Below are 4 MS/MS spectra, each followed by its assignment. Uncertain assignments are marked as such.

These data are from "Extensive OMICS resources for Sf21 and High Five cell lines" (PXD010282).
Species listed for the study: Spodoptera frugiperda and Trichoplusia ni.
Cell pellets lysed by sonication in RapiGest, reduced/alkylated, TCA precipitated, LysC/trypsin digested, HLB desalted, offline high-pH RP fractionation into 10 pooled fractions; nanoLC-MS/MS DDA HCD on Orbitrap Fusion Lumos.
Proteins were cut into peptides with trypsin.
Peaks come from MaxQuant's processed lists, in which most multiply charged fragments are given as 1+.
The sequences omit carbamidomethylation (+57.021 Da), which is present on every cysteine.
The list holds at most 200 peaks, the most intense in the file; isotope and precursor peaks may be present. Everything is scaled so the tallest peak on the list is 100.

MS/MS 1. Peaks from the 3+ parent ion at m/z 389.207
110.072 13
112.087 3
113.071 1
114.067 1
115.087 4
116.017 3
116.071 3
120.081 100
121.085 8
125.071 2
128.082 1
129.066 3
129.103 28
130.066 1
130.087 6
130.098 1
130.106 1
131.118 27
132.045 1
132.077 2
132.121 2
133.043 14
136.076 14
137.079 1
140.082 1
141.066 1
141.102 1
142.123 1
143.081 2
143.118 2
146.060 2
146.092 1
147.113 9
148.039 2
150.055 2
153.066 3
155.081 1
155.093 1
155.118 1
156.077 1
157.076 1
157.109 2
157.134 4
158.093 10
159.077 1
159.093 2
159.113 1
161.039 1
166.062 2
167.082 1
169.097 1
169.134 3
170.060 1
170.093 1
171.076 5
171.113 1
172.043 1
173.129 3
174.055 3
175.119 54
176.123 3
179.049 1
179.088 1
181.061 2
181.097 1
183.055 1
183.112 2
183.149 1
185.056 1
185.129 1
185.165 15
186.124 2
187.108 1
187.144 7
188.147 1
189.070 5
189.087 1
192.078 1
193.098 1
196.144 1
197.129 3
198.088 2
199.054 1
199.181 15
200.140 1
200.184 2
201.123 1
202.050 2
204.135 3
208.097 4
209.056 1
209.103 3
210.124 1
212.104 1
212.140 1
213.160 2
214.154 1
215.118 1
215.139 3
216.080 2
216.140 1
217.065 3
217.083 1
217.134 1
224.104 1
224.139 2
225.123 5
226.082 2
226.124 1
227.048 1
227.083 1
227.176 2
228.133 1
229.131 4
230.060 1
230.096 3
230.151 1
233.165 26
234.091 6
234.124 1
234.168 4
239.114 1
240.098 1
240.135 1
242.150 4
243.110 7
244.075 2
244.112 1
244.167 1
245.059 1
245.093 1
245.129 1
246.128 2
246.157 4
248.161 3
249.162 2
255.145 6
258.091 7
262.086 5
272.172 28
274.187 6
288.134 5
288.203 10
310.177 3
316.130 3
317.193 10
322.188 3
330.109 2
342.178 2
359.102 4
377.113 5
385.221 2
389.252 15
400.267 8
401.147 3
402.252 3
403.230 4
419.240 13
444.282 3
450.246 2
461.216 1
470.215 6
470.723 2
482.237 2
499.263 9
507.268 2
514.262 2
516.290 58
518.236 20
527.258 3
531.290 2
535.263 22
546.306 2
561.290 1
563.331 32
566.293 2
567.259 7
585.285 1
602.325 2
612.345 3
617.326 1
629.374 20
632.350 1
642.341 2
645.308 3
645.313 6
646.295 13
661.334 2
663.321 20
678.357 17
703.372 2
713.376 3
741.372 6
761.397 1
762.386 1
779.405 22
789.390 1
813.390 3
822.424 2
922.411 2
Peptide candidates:
1. LLCTDYKPR [98%]
Elemental formula: C51H84N14O15S; Intensity explained: 24%; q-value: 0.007; Neutral mass: 1164.599 Da
Fragment assignments: 175.119 -> y1 | 272.172 -> y2 | 400.267 -> y3 | 563.331 -> y4 | 678.357 -> y5 | 779.405 -> y6 | 227.176 -> b2 | 157.109 -> y1-H2O | 158.093 -> y1-NH3 | 255.145 -> y2-NH3 | 546.306 -> y4-NH3 | 661.334 -> y5-NH3 | 761.397 -> y6-H2O | 922.411 -> y7-NH3 | 461.216 -> y7-H2O++ | 199.181 -> a2 | 359.102 -> int CTD-H2O | 377.113 -> int CTD | 112.087 -> immonium R-NH3 | 133.043 -> immonium C(cam) | 136.076 -> immonium Y | 137.079 -> immonium Y isotope | 176.123 -> y1 isotope | 200.184 -> a2 isotope

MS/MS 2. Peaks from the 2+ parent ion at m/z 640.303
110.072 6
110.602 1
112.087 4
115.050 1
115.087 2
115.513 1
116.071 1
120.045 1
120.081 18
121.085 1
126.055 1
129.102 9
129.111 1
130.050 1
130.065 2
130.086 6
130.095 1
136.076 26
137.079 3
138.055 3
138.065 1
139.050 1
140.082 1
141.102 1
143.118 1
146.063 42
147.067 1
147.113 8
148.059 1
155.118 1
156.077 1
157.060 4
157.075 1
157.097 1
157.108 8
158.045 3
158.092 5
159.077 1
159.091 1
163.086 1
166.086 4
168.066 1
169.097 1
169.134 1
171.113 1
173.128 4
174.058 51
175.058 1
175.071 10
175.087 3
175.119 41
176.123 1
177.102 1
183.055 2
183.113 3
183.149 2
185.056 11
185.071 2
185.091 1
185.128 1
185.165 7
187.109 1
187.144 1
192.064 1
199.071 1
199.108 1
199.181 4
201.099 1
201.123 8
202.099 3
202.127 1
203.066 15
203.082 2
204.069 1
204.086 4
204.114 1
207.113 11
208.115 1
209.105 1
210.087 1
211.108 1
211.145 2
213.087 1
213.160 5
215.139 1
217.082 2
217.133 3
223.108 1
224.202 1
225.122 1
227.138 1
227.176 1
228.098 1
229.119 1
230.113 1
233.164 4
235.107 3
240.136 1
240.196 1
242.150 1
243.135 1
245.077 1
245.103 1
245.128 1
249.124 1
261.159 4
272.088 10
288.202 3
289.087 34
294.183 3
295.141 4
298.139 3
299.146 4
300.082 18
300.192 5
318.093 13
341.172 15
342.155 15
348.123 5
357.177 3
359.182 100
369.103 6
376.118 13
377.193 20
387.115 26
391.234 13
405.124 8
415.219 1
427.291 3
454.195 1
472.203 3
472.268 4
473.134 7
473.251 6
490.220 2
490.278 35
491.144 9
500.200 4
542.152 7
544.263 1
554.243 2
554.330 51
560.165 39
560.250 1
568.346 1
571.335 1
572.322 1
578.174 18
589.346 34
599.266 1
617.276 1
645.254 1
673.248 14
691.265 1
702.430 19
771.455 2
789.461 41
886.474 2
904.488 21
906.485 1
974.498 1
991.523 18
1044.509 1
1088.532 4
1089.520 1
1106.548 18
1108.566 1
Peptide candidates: no peptide assigned
Neutral mass: 1278.591 Da

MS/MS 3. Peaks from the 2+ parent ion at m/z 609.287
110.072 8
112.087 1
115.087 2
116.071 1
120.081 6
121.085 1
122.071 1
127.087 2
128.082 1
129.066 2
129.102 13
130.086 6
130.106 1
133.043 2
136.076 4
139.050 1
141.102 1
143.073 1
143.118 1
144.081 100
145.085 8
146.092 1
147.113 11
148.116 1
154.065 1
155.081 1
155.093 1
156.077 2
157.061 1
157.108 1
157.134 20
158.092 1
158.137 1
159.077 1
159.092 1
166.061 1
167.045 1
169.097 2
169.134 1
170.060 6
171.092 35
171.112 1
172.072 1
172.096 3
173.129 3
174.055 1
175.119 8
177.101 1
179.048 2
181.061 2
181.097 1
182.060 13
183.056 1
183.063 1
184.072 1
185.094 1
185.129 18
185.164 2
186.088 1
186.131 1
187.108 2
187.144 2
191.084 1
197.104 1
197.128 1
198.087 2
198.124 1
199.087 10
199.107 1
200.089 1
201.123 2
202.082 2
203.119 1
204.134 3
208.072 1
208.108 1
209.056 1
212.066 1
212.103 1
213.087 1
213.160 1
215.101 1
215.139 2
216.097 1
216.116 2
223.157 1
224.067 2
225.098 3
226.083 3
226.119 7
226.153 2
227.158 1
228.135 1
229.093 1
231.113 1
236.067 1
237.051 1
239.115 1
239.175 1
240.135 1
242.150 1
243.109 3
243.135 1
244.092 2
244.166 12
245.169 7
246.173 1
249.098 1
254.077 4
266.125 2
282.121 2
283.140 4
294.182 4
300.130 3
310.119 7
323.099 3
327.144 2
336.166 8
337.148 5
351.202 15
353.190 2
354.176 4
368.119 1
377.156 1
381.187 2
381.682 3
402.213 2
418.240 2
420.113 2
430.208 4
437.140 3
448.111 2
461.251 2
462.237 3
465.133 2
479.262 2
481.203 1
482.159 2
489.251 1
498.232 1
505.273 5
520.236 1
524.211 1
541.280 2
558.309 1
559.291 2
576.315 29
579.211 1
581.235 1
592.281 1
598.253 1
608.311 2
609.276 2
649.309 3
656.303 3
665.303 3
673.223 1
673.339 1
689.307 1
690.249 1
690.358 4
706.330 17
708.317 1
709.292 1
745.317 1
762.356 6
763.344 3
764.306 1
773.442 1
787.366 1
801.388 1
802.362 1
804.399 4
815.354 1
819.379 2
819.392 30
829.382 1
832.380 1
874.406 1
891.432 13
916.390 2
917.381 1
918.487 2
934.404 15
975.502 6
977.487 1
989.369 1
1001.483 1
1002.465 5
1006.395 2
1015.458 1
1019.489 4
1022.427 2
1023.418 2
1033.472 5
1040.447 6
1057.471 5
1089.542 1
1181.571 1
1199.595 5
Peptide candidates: unidentified
Neutral mass: 1216.559 Da

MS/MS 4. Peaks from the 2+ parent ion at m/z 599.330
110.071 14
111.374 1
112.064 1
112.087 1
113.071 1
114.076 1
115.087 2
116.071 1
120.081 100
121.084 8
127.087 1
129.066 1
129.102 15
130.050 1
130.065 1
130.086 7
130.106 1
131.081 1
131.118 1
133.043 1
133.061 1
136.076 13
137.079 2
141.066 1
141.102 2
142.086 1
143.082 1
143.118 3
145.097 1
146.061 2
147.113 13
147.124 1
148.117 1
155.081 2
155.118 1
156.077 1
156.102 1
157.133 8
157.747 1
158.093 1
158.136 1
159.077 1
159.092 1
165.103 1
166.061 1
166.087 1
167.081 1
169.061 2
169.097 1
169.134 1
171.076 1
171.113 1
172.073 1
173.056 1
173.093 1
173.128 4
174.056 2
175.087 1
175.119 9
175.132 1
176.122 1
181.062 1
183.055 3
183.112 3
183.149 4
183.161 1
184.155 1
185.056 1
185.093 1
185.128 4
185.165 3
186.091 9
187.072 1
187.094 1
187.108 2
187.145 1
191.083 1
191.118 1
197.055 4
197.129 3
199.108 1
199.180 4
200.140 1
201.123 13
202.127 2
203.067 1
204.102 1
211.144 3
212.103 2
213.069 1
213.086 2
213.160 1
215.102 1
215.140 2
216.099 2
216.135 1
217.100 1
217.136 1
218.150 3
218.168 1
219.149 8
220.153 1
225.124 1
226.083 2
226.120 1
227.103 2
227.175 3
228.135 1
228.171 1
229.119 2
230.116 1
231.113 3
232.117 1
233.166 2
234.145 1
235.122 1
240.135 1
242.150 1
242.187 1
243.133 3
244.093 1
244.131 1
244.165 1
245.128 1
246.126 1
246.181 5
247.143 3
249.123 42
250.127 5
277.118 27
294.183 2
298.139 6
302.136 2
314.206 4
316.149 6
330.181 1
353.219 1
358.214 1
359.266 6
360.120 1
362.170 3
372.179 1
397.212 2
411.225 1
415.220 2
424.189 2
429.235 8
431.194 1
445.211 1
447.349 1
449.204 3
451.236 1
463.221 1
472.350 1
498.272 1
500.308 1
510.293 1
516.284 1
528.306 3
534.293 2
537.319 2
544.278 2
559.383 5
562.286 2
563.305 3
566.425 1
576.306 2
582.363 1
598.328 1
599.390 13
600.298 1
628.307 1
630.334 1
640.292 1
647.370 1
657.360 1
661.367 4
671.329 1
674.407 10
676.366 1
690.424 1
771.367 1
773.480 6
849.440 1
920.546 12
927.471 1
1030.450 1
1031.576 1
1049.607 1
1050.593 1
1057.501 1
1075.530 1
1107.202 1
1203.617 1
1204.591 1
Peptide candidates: unassigned
Neutral mass: 1196.645 Da